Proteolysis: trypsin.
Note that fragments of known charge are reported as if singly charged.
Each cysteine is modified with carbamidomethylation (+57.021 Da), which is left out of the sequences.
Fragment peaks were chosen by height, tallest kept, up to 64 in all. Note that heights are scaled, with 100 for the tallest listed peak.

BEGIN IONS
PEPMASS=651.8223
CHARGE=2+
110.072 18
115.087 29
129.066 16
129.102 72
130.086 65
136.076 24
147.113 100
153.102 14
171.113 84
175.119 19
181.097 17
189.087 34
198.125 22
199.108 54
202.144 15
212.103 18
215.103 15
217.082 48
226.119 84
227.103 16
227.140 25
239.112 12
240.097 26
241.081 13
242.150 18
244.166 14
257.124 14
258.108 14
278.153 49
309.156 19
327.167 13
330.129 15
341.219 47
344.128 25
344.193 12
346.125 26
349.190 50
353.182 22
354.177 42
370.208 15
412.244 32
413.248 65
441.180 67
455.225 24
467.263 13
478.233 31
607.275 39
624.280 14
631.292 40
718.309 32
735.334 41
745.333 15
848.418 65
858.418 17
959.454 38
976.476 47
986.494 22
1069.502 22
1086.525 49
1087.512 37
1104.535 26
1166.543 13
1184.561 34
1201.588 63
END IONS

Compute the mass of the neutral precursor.
1301.630 Da, calculated as (m/z − 1.00728) × 2.

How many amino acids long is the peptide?
The peptide is 11 residues long.

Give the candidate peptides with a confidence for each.
TPQQLQEEAMK (near certain, 99%)

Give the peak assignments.
- y1-18, 129.102
- y1-17, 130.086
- y1, 147.113
- a2, 171.113
- b2-18, 181.097
- PQ-28 internal, 198.125
- b2, 199.108
- PQ internal, 226.119
- QE-18 internal, 240.097
- QL internal, 242.150
- QQ internal, 257.124
- QE internal, 258.108
- y2, 278.153
- b3-18, 309.156
- b3, 327.167
- EEA internal, 330.129
- y3, 349.190
- PQQ internal, 354.177
- QQL internal, 370.208
- b4, 455.225
- PQQL internal, 467.263
- y4, 478.233
- y5, 607.275
- y6-17, 718.309
- y6, 735.334
- y7, 848.418
- y8-17, 959.454
- y8, 976.476
- y9-18, 1086.525
- y9-17, 1087.512
- y9, 1104.535
- y10-17, 1184.561
- y10, 1201.588

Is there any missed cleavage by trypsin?
It has none.